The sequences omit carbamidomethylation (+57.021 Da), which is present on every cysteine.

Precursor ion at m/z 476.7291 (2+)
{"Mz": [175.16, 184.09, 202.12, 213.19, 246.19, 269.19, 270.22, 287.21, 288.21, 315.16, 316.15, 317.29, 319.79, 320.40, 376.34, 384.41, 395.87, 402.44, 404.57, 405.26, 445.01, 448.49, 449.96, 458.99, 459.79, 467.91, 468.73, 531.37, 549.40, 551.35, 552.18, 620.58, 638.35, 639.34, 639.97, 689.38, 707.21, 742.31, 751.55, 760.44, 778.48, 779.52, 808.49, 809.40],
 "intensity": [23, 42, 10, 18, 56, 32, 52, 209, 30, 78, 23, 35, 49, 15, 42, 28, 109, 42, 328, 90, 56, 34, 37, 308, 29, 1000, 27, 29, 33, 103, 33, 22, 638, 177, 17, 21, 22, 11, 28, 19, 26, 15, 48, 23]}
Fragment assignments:
175.16: y(1)
184.09: b(3)-H2O
202.12: b(3)
246.19: y(2)
287.21: a(4)
315.16: b(4)
317.29: y(3)
319.79: y(6)^2
376.34: y(7)^2
384.41: b(5)-H2O
395.87: y(8)-H2O^2
404.57: y(8)^2
448.49: y(9)^2
467.91: prec-H2O^2
531.37: b(6)-H2O
549.40: b(6)
551.35: y(5)
552.18: y(5)+i
638.35: y(6)
639.34: y(6)+i
689.38: b(8)-H2O
751.55: y(7)
760.44: b(9)-H2O
778.48: b(9)
779.52: b(9)+i
808.49: y(8)
809.40: y(8)+i
Peptide candidates: {"GSGLSM(+15.99)SAAR": "99%"}
Modifications: oxidation on M6
Calculated mass: 951.4444 Da
Precursor mass error: -0.8 ppm
Bonds covered: 9 of 9
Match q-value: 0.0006
Protein: Nuclear receptor corepressor 2 (NCOR2, Q9Y618)
Protein's organism: Homo sapiens
Neutral mass: 951.444 Da

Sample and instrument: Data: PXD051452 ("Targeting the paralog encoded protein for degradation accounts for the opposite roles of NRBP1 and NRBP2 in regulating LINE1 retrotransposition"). The sample under study is from Homo sapiens. Sample details: strain: MCF-7; material: cells; extract: immunoprecipitate, in-gel trypsin digest. Proteins were subjected to digestion with trypsin. Fragments were measured at unit resolution, so match them within 0.5 m/z.